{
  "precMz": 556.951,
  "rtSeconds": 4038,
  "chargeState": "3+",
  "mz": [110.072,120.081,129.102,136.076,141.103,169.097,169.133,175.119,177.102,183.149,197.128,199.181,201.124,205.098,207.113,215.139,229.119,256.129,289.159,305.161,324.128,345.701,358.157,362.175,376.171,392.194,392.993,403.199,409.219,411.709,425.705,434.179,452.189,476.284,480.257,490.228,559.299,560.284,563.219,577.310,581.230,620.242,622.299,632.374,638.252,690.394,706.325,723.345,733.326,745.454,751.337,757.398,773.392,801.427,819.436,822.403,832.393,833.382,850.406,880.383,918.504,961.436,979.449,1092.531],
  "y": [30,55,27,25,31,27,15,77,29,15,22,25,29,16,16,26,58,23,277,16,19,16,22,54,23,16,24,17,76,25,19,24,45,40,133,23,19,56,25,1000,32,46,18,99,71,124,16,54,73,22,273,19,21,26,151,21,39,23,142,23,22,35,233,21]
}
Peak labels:
mz,ion
110.072,imm H
120.081,imm F
141.103,PA-CO internal
169.097,PA internal
175.119,y1
201.124,VE-CO internal
229.119,VE internal
256.129,PAS internal
289.159,y5^2
305.161,y2-NH3
324.128,b3
345.701,y6^2
376.171,b7^2
392.194,y3-NH3
403.199,PASF internal
409.219,y3
425.705,b8^2
434.179,b4-H2O
452.189,b4
480.257,y4
490.228,b9^2
559.299,y5-H2O
560.284,y5-NH3
563.219,b5-H2O
577.310,y5
581.230,b5
620.242,b6-H2O
622.299,b12-NH3^2
638.252,b6
690.394,y6
723.345,a7
733.326,b7-H2O
751.337,b7
801.427,y7-H2O
819.436,y7
832.393,b8-H2O
833.382,b8-NH3
850.406,b8
918.504,y8
961.436,b9-H2O
979.449,b9
1092.531,b10
Top candidate: EGHQEGLVELPASFR (0.99)
Calculated monoisotopic mass: 1667.8267 Da | Matched intensity: 85% | Bonds covered: 11 of 14 | Species: Homo sapiens

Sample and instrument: Species sampled: Homo sapiens. Protease used: trypsin. Fragmentation = HCD.